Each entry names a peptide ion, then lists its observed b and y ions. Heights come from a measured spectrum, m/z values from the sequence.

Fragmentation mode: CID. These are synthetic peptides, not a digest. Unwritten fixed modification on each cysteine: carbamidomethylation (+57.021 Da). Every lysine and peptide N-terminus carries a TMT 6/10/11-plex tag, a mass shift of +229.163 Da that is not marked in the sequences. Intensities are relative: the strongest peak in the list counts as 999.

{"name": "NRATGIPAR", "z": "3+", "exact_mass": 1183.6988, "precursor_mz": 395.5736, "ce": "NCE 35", "peakList": [[175.1190, 320, "y1"], [228.6501, 10, "y4²⁺"], [246.1561, 40, "y2"], [250.6608, 240, "b2²⁺"], [286.1793, 30, "b3²⁺"], [307.6847, 10, "y6²⁺"], [336.7032, 30, "b4²⁺"], [343.2088, 679, "y3"], [344.2131, 110, "b1"], [365.2139, 230, "b5²⁺"], [421.2538, 30, "y8²⁺"], [421.7559, 639, "b6²⁺"], [456.2929, 100, "y4"], [470.2823, 490, "b7²⁺"], [505.8009, 999, "b8²⁺"], [513.3143, 190, "y5"], [614.3621, 110, "y6"], [685.3992, 120, "y7"], [729.4205, 20, "b5"]]}

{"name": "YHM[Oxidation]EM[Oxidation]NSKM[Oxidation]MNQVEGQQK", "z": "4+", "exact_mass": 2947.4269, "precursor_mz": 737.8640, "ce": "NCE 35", "peakList": [[252.6708, 10, "y2²⁺"], [339.1676, 10, "b3²⁺"], [345.2108, 30, "y4²⁺"], [376.2757, 250, "y1"], [393.2336, 10, "b1"], [403.6889, 10, "b4²⁺"], [409.7321, 30, "y5²⁺"], [459.2663, 30, "y6²⁺"], [477.2066, 20, "b5²⁺"], [504.3343, 380, "y2"], [530.2924, 50, "b2"], [534.2280, 30, "b6²⁺"], [553.5962, 30, "b9³⁺"], [577.7440, 20, "b7²⁺"], [580.3171, 30, "y8²⁺"], [597.2764, 60, "b10³⁺"], [628.0024, 20, "y12³⁺"], [632.3929, 120, "y3"], [635.2907, 160, "b11³⁺"], [666.0167, 60, "y13³⁺"], [677.3278, 10, "b3"], [677.9769, 689, "b12³⁺"], [689.4144, 729, "y4"], [710.9997, 999, "b13³⁺"], [715.0285, 40, "y14³⁺"], [719.3550, 220, "y10²⁺"], [754.0139, 639, "b14³⁺"], [756.3730, 50, "b8²⁺"], [773.0211, 340, "b15³⁺"], [806.3704, 80, "b4"], [807.0545, 20, "y16³⁺"], [815.7072, 569, "b16³⁺"], [818.4570, 500, "y5"], [829.8907, 10, "b9²⁺"], [852.7408, 100, "y17³⁺"], [858.3934, 480, "b17³⁺"], [895.4109, 60, "b10²⁺"], [897.9839, 20, "y11²⁺"], [917.5254, 120, "y6"], [952.4324, 80, "b11²⁺"], [953.4058, 60, "b5"], [998.5214, 10, "y13²⁺"], [1016.4617, 110, "b12²⁺"], [1045.5840, 20, "y7"], [1065.9958, 230, "b13²⁺"], [1067.4487, 130, "b6"], [1130.5172, 190, "b14²⁺"], [1159.6268, 110, "y8"], [1223.0573, 30, "b16²⁺"]]}

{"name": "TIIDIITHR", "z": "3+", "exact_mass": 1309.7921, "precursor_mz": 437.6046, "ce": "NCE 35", "peakList": [[156.5926, 40, "y2²⁺"], [175.1190, 210, "y1"], [207.1164, 50, "y3²⁺"], [263.6584, 180, "y4²⁺"], [312.1779, 150, "y2"], [320.2005, 340, "y5²⁺"], [331.2179, 40, "b1"], [377.7140, 270, "y6²⁺"], [413.2256, 999, "y3"], [444.3019, 250, "b2"], [490.7980, 30, "y8²⁺"], [526.3096, 589, "y4"], [557.3860, 150, "b3"], [568.8475, 230, "b8²⁺"], [639.3937, 70, "y5"], [672.4130, 789, "b4"], [754.4206, 110, "y6"], [785.4970, 400, "b5"], [898.5811, 20, "b6"], [999.6288, 10, "b7"]]}